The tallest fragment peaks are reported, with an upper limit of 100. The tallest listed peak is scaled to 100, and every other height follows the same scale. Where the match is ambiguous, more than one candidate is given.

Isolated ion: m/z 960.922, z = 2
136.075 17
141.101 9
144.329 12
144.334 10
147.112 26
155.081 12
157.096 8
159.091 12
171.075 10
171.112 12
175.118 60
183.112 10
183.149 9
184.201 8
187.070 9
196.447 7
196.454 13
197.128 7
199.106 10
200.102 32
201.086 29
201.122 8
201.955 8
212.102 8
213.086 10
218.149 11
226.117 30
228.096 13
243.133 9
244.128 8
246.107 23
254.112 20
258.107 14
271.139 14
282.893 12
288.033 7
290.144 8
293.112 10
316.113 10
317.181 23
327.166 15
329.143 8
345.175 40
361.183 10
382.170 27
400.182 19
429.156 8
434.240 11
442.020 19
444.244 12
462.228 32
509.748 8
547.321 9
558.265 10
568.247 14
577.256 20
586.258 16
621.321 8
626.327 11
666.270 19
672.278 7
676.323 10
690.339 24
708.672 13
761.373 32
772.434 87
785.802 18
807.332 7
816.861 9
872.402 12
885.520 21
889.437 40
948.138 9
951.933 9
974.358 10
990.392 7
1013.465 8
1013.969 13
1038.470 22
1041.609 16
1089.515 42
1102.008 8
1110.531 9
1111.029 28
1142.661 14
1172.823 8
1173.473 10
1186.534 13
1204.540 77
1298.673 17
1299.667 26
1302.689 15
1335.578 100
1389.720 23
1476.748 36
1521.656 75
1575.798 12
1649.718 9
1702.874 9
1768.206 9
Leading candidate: EAAQWMDEAQALDTADR [0.99]
Modified residues: none | Theoretical neutral mass: 1919.8320 Da | Matched intensity: 41% | Backbone bonds with an ion: 14 of 16 | Protein: N-alpha-acetyltransferase 15, NatA auxiliary subunit (NAA15, A0A671YSV6) | Location: 464-480 | Species: Sparus aurata | Order taken from the database: E1-A2, E8-A9
Annotated peaks: 159.091 imm W | 175.118 y1 | 201.086 b2 | 244.128 a3 | 254.112 b3-H2O | 271.139 internal AAQ | 290.144 y2 | 316.113 internal DEA | 329.143 internal EAQ | 361.183 y3 | 382.170 b4-H2O | 400.182 b4 | 462.228 y4 | 558.265 a5 | 568.247 b5-H2O | 577.256 y5 | 586.258 b5 | 690.339 y6 | 761.373 y7 | 872.402 y8-NH3 | 889.437 y8 | 1089.515 y10 | 1186.534 y11-H2O | 1204.540 y11 | 1335.578 y12 | 1521.656 y13 | 1649.718 y14
Probably mixed in: TSGVVSSC[+57.0215]TGVLPQLGMVK/2 at m/z 960.50, with 147.112 y1 | 246.107 b3 | 345.175 b4 | 434.240 y4 | 444.244 b5 | 547.321 y5 | 772.434 y7 | 885.520 y8 | 1041.609 y10 | 1142.661 y11 | 1302.689 y12 | 1389.720 y13 | 1476.748 y14

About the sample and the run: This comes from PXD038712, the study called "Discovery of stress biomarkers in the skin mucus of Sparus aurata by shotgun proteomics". Biological source: Sparus aurata. The peptides result from digestion with trypsin. The experiment used Q Exactive as its mass spectrometer.